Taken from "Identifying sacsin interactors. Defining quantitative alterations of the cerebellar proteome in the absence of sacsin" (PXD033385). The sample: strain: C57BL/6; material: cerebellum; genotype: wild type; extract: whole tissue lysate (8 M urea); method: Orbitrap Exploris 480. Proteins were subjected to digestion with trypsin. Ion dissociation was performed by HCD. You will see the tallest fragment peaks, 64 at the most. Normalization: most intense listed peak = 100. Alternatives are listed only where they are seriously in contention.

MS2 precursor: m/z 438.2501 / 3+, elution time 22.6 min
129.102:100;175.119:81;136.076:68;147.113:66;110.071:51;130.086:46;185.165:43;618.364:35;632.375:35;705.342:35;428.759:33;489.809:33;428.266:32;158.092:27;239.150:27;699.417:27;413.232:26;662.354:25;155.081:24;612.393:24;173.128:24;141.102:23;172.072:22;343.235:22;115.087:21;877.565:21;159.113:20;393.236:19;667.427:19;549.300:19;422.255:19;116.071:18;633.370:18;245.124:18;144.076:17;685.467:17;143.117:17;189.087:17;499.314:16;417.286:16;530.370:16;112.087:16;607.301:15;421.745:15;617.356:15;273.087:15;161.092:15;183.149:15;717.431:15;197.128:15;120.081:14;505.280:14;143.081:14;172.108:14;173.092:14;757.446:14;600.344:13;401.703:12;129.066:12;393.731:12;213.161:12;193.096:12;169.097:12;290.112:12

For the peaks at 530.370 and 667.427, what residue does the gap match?
Delta = 137.057; match: histidine (H) (residue mass 137.059).

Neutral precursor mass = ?
1311.728 Da, the result of (m/z minus 1.00728) times 3.

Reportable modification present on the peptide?
None to report.

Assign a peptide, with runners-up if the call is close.
NGYTPLHIAAKK
Conf.: very high, 99%

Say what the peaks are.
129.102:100 [y1-H2O];175.119:81 [?];136.076:68 [imm Y];147.113:66 [y1];110.071:51 [imm H];130.086:46 [y1-NH3];185.165:43 [?];618.364:35 [?];632.375:35 [?];705.342:35 [?];428.759:33 [?];489.809:33 [y9++];428.266:32 [?];158.092:27 [?];239.150:27 [?];699.417:27 [?];413.232:26 [?];662.354:25 [?];155.081:24 [?];612.393:24 [?];173.128:24 [?];141.102:23 [?];172.072:22 [b2];343.235:22 [?];115.087:21 [?];877.565:21 [y8];159.113:20 [?];393.236:19 [?];667.427:19 [y6];549.300:19 [?];422.255:19 [?];116.071:18 [?];633.370:18 [?];245.124:18 [?];144.076:17 [a2];685.467:17 [?];143.117:17 [?];189.087:17 [?];499.314:16 [?];417.286:16 [y4];530.370:16 [y5];112.087:16 [?];607.301:15 [?];421.745:15 [?];617.356:15 [?];273.087:15 [?];161.092:15 [?];183.149:15 [?];717.431:15 [?];197.128:15 [?];120.081:14 [?];505.280:14 [?];143.081:14 [?];172.108:14 [?];173.092:14 [?];757.446:14 [?];600.344:13 [?];401.703:12 [?];129.066:12 [?];393.731:12 [?];213.161:12 [?];193.096:12 [?];169.097:12 [?];290.112:12 [?]

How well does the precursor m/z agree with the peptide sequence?
The m/z should be 438.2506 in theory, so the error is -1.1 ppm.

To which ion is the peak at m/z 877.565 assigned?
The signal at m/z 877.565 is annotated y8: the last 8 residues (PLHIAAKK), charge 1+.